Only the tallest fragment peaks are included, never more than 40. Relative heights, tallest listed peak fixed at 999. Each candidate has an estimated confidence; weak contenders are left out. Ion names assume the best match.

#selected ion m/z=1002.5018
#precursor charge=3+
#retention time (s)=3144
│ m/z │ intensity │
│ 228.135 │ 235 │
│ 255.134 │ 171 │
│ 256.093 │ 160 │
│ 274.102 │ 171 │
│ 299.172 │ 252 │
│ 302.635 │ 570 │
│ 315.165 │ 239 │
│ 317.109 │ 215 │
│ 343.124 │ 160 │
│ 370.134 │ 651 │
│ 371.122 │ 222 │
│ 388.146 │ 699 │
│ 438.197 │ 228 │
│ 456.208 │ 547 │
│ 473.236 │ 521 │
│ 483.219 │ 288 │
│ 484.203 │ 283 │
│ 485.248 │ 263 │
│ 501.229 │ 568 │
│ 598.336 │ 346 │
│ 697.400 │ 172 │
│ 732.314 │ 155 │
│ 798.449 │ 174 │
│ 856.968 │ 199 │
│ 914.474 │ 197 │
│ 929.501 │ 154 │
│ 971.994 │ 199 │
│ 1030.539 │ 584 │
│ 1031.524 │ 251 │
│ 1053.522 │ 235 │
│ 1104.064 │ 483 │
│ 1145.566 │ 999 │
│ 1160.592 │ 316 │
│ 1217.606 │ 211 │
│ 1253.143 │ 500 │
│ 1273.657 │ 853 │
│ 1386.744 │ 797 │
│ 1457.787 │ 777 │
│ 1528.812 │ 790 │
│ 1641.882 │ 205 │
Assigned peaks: internal-NI at 228.135 | b3-H2O at 256.093 | b3 at 274.102 | internal-NIA at 299.172 | internal-SNI at 315.165 | internal-DSN at 317.109 | b4-H2O at 370.134 | b4-NH3 at 371.122 | b4 at 388.146 | a5 at 473.236 | b5-H2O at 483.219 | b5-NH3 at 484.203 | y3 at 485.248 | b5 at 501.229 | y4 at 598.336 | y5 at 697.400 | y6 at 798.449 | y15²⁺ at 856.968 | y16²⁺ at 914.474 | y7 at 929.501 | y17²⁺ at 971.994 | y8 at 1030.539 | y18²⁺ at 1053.522 | y19²⁺ at 1104.064 | y9 at 1145.566 | y20²⁺ at 1160.592 | y21²⁺ at 1217.606 | y22²⁺ at 1253.143 | y10 at 1273.657 | y11 at 1386.744 | y12 at 1457.787 | y13 at 1528.812 | y14 at 1641.882
Leading candidate: ADSNIANLTYDDALAALKDTMTVLFYR (confidence 99%)
Mods: none | Formula: C133H209N33O44S | Calculated monoisotopic mass: 3004.4852 Da | Precursor error: -0.5 ppm | Bonds covered: 22 of 26 | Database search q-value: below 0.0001 | Protein match: Proteasome subunit beta (EmuJ_001150600, A0A068YKA8) | Protein's organism: Echinococcus multilocularis | Precursor neutral mass: 3004.484 Da | Order taken from the database: A1-S3, F25-R27

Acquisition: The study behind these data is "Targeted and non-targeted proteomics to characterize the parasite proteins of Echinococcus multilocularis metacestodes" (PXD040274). The sample was taken from Echinococcus multilocularis. The sample: material: metacestode vesicle tissue; method: nanoLC C18, Q Exactive, data-dependent label-free. The digesting enzyme was trypsin. Fragmentation used: HCD.